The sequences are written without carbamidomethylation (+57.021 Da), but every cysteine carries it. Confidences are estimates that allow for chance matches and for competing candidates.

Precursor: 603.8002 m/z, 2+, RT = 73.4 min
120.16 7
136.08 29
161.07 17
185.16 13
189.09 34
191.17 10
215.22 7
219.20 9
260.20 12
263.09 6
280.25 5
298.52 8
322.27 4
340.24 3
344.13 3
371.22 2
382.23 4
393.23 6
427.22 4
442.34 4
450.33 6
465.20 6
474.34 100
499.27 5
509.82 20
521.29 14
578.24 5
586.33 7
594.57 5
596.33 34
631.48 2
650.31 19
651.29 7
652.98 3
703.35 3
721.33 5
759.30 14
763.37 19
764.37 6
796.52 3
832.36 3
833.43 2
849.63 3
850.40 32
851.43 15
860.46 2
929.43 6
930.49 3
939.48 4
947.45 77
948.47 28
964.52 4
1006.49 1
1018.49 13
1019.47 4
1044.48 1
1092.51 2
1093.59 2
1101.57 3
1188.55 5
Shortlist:
  GMAPSLEQAFR	secure
Modifications: none
Formula: C52H83N15O16S
Calculated monoisotopic mass: 1205.5863 Da
Precursor error: -0.4 ppm
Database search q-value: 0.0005
Order taken from the database: G1-M2, F10-R11
Explained peaks: {"F immonium": 120.16, "a2": 161.07, "b2": 189.09, "b3": 260.20, "y2": 322.27, "y6++": 382.23, "y3": 393.23, "y8++": 474.34, "y9++": 509.82, "y4": 521.29, "y5": 650.31, "y5 isotope": 651.29, "y6": 763.37, "y6 isotope": 764.37, "y7-H2O": 832.36, "y7": 850.40, "y7 isotope": 851.43, "y8-H2O": 929.43, "y8": 947.45, "y8 isotope": 948.47, "y9": 1018.49, "y9 isotope": 1019.47}

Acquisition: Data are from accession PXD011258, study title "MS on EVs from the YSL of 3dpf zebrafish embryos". The sample was taken from Danio rerio. Sample details: material: extracellular vesicles. The peptides come from proteins digested with trypsin. The fragmentation method was HCD, and the measurements were made on LTQ Orbitrap. Fragment m/z values are accurate only to about 0.5.